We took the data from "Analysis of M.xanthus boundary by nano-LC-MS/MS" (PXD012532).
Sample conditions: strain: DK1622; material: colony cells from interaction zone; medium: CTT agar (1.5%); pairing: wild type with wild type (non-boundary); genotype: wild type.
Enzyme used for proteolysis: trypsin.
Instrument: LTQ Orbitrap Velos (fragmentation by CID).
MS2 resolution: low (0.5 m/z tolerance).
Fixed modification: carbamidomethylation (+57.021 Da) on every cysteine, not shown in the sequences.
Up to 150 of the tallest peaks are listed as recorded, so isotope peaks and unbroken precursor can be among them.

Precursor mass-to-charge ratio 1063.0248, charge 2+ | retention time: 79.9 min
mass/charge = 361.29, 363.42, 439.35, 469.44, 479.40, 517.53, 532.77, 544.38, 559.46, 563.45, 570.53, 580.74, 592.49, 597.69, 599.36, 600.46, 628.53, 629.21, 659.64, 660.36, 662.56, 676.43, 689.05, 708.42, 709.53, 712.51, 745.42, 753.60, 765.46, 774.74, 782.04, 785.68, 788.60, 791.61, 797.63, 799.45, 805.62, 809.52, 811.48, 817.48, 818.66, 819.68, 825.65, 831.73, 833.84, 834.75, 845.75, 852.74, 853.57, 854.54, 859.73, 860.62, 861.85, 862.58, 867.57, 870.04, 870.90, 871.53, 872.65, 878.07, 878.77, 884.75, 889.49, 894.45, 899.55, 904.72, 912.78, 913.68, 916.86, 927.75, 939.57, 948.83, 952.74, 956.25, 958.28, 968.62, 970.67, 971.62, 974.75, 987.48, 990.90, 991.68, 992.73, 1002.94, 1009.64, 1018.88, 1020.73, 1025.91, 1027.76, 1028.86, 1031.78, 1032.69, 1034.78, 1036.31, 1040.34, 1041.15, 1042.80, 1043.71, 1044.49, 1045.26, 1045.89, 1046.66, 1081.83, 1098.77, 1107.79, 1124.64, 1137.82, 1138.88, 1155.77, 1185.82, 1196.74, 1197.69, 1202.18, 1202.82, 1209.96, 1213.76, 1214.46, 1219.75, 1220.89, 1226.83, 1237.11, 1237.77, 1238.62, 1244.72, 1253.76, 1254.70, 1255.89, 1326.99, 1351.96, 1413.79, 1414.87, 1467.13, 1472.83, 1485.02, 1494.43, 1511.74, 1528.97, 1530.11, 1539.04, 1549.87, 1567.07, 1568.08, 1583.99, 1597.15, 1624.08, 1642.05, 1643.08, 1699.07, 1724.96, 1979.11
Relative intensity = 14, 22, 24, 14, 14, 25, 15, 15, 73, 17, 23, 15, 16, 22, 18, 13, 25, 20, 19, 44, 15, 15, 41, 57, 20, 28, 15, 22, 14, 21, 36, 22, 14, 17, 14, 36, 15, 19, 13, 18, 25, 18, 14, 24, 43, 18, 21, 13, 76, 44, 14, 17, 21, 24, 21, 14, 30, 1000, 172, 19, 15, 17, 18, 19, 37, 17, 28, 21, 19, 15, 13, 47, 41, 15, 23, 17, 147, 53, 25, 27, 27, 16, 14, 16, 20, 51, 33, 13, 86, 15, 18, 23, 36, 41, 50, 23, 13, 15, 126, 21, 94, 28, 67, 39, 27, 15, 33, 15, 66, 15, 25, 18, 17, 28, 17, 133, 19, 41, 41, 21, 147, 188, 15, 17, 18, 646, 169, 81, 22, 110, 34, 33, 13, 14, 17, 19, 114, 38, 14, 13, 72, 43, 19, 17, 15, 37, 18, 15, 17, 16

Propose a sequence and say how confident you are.
NANALLDSLDQVPNTPDAEK
Assignment confidence: confident
Other contenders: none

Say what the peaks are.
559.46 y5, 597.69 b6, 660.36 y6, 712.51 b7, 774.74 y7, 799.45 b8, 853.57 y8-H2O, 871.53 y8, 872.65 y8 M+1, 912.78 b9, 952.74 y9-H2O, 970.67 y9, 971.62 y9 M+1, 1027.76 b10, 1028.86 b10 M+1, 1081.83 y10-NH3, 1098.77 y10, 1137.82 b11-H2O, 1138.88 b11-H2O M+1, 1155.77 b11, 1196.74 y11-NH3, 1197.69 y11-NH3 M+1, 1213.76 y11, 1226.83 a12, 1237.77 b12-NH3, 1238.62 b12-NH3 M+1, 1254.70 b12, 1255.89 b12 M+1, 1326.99 y12, 1351.96 b13, 1413.79 y13, 1414.87 y13 M+1, 1528.97 y14, 1530.11 y14 M+1, 1567.07 b15, 1568.08 b15 M+1, 1642.05 y15, 1643.08 y15 M+1

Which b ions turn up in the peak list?
b6, b7, b8, b9, b10, b11, b12, b13 and b15.

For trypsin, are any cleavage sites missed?
Count: 0.